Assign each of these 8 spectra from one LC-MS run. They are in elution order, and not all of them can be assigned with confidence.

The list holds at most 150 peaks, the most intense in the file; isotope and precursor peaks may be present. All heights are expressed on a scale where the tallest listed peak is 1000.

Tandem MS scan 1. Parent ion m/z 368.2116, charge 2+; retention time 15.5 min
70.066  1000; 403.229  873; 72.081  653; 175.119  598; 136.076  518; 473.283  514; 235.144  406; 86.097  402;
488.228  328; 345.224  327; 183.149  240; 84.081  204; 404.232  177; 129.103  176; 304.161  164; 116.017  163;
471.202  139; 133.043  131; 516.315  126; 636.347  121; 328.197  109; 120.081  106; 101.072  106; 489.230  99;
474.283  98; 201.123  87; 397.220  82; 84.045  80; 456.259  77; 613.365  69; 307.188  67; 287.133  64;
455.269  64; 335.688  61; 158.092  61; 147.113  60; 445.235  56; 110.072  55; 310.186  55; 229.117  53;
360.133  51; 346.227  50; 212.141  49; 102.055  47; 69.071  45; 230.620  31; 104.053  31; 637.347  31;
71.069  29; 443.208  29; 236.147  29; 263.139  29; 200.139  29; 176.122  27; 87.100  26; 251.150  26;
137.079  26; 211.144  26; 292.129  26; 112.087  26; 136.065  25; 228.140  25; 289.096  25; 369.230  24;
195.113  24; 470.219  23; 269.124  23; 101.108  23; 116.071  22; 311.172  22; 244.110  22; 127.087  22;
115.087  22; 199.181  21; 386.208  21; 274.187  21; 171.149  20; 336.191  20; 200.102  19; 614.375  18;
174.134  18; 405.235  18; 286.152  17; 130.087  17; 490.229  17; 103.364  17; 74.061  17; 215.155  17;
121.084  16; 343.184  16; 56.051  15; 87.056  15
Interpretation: unidentified
Part of the spectrum fits: KAQC[Carbamidomethyl]PIVER [z=3] - y1 at 175.119, b2 at 200.139, y2 at 304.161, b3 at 328.197, y3 at 403.229, b4 at 488.228, y4 at 516.315, y5 at 613.365

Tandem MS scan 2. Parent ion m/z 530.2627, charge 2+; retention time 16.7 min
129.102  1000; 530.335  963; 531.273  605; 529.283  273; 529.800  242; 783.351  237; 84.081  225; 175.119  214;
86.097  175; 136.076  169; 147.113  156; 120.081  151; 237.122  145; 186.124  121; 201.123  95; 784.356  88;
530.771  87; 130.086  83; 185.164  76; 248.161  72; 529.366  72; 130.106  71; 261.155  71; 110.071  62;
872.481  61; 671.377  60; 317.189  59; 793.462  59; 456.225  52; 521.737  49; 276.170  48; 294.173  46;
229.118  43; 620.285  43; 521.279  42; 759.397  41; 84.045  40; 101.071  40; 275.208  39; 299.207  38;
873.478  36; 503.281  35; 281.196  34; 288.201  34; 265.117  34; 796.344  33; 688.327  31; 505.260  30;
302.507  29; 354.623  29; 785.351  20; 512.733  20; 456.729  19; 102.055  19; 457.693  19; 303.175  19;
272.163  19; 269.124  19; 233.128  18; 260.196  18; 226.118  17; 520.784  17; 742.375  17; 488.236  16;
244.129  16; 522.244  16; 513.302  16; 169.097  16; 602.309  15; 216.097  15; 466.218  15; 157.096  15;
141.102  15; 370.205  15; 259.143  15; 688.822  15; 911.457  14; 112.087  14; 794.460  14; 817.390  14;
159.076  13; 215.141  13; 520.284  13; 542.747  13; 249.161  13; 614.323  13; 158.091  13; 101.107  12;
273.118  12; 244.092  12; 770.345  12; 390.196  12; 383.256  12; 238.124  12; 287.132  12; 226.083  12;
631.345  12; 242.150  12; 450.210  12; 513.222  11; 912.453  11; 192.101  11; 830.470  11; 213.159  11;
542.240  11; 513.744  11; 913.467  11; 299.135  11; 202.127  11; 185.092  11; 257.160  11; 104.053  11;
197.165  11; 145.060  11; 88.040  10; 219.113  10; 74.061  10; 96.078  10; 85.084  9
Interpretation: unknown

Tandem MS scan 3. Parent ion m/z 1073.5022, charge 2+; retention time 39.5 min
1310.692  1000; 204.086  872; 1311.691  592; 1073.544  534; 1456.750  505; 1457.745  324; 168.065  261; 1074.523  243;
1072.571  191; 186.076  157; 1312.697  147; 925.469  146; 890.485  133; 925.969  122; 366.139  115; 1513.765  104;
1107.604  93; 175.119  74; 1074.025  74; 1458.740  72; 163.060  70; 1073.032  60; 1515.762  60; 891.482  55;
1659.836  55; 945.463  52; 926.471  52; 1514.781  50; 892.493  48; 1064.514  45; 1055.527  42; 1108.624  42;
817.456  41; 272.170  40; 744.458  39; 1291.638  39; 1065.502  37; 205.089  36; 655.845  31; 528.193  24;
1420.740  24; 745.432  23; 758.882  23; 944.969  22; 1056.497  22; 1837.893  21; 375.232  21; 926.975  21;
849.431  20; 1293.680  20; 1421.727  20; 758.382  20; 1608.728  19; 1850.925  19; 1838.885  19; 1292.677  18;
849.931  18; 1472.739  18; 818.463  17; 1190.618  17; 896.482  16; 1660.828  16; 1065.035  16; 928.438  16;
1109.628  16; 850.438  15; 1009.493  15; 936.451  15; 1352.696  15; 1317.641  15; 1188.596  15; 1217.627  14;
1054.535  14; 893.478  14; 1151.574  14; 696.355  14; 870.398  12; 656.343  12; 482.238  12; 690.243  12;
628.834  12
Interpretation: no confident match

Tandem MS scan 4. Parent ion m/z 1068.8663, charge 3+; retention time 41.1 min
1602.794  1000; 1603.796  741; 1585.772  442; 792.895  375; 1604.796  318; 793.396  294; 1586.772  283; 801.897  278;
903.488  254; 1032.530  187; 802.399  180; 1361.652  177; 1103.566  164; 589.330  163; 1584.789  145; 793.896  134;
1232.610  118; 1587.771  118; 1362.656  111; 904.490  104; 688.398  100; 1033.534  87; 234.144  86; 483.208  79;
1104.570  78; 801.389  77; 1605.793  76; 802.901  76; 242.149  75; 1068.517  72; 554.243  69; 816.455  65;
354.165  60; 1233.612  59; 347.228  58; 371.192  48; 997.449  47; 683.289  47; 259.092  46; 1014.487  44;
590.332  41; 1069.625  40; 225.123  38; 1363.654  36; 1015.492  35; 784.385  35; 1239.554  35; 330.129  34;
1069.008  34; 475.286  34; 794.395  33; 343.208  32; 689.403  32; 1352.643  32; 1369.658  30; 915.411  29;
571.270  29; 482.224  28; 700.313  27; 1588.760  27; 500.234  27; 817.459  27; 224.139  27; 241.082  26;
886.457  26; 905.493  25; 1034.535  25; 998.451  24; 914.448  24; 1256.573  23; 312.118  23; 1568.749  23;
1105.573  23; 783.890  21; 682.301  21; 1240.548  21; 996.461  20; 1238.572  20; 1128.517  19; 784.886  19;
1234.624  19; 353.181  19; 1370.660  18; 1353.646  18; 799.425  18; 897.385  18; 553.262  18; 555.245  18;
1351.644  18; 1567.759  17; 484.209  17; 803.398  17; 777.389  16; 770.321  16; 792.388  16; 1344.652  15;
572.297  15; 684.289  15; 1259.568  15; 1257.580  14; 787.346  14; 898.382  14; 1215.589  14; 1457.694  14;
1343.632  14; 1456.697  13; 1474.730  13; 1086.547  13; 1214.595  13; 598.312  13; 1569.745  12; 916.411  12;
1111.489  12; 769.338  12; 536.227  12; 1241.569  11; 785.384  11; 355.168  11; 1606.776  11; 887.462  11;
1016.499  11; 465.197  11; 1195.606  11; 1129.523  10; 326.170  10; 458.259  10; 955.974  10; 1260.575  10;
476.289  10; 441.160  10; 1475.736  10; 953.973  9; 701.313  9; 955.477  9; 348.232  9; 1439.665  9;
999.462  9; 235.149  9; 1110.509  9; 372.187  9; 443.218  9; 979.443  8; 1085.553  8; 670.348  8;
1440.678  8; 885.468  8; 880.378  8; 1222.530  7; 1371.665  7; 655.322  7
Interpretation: unassigned

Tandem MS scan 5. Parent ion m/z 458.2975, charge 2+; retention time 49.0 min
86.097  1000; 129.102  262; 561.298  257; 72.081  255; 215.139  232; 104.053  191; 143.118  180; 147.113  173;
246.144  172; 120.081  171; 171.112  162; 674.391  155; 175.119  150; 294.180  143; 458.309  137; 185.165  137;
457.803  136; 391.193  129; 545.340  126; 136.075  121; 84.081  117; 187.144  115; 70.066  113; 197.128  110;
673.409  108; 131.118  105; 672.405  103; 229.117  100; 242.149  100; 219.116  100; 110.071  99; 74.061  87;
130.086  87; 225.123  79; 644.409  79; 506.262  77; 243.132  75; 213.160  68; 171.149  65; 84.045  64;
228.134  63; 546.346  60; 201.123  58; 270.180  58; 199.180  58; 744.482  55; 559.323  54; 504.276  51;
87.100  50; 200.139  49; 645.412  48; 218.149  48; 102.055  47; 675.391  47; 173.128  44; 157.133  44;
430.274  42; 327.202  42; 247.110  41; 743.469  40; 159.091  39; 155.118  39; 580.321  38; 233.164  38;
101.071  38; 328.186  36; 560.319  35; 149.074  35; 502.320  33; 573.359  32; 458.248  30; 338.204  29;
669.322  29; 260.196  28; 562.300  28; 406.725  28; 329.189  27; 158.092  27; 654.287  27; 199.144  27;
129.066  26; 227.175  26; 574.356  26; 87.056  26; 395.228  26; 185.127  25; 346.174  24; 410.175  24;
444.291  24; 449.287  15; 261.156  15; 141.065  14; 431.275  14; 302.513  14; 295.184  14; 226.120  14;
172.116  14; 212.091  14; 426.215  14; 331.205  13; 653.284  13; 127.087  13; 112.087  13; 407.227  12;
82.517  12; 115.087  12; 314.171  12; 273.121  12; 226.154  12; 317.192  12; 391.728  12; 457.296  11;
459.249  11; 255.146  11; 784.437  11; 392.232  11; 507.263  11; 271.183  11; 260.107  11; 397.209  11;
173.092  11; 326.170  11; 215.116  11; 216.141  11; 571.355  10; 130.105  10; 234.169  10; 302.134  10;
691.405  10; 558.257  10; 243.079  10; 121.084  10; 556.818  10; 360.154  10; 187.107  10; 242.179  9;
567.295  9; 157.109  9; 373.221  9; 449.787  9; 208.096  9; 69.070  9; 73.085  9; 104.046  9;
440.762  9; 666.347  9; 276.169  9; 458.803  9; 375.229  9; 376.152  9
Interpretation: none found

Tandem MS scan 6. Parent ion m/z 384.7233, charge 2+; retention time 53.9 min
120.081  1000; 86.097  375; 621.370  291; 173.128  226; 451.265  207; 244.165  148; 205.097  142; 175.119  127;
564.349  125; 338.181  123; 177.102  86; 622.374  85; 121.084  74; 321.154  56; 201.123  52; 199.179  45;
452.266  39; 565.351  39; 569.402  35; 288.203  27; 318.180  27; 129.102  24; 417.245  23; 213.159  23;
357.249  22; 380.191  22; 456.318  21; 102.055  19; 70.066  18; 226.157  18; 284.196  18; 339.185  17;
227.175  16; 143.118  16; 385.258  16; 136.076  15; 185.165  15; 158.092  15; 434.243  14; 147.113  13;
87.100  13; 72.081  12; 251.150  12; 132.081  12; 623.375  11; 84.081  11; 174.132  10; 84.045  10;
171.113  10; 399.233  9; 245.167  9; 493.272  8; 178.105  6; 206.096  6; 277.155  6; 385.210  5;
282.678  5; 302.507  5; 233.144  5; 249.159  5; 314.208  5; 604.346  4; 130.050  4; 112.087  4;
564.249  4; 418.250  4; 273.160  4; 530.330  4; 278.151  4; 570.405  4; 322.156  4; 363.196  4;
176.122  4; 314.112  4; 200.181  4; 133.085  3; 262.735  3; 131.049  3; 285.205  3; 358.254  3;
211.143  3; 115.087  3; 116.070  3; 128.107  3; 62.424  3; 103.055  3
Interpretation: not identified

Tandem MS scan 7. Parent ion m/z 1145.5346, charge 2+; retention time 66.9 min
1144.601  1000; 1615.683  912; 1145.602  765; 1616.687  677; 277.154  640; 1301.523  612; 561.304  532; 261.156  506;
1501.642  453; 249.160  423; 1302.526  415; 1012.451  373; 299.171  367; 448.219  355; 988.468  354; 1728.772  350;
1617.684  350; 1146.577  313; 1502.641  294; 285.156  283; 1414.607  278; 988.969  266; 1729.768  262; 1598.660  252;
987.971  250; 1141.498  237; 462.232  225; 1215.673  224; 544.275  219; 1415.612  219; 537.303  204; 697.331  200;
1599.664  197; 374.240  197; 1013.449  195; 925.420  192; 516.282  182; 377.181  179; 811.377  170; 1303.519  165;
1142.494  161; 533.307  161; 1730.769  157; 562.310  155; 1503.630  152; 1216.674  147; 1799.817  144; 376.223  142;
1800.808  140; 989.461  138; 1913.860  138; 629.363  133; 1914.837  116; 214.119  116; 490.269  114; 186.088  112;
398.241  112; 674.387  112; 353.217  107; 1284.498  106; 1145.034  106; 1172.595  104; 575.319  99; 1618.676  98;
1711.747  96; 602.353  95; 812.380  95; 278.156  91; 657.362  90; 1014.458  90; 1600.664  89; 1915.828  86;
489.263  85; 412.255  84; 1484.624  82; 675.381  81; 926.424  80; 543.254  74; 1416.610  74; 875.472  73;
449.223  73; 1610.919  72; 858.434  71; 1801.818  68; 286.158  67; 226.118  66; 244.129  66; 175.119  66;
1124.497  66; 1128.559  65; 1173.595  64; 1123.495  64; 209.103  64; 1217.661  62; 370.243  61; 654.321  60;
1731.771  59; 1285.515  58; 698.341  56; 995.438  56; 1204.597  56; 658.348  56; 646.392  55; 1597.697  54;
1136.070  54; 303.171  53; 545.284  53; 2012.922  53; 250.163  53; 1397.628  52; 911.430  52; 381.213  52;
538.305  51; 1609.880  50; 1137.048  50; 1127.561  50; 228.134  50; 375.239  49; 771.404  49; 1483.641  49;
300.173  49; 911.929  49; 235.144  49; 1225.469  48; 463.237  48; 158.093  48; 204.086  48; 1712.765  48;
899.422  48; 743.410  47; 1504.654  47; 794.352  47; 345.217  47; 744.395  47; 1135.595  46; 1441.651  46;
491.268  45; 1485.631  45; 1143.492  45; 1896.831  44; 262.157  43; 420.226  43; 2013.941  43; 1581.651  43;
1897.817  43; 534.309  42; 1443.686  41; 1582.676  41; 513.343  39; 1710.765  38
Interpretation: not identified

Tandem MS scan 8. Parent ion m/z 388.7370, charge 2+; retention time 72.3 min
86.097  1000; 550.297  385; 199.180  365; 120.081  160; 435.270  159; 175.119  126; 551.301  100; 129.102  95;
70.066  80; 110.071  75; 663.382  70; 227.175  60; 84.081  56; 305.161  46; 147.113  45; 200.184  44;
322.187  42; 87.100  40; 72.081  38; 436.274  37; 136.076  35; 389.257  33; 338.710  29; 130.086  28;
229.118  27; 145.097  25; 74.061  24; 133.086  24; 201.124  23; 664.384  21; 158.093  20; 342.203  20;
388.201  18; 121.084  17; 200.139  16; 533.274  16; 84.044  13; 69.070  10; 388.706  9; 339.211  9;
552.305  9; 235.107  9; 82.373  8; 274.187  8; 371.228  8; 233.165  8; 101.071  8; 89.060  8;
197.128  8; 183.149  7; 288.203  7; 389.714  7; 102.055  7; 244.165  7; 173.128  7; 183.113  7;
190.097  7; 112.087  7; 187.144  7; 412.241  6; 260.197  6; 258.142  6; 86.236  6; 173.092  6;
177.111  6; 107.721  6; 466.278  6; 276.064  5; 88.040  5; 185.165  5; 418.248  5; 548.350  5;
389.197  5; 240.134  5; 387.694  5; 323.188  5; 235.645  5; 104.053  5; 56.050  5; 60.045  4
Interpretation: LSGMKIK - 0.40
Peak labels: immonium L/I at 86.097, y1-H2O at 129.102, y6 at 663.382, immonium K-NH3 at 84.081, y1 at 147.113, immonium L/I isotope at 87.100, y1-NH3 at 130.086, b2 at 201.124, y6 isotope at 664.384, a2 at 173.128, b2-H2O at 183.113, y2 at 260.197, b3 at 258.142, b3-H2O at 240.134, immonium M at 104.053, immonium S at 60.045

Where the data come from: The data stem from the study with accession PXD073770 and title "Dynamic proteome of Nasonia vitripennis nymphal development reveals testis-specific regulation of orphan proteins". Sample from Nasonia vitripennis. Protease used: trypsin. Spectra were acquired on Q Exactive HF.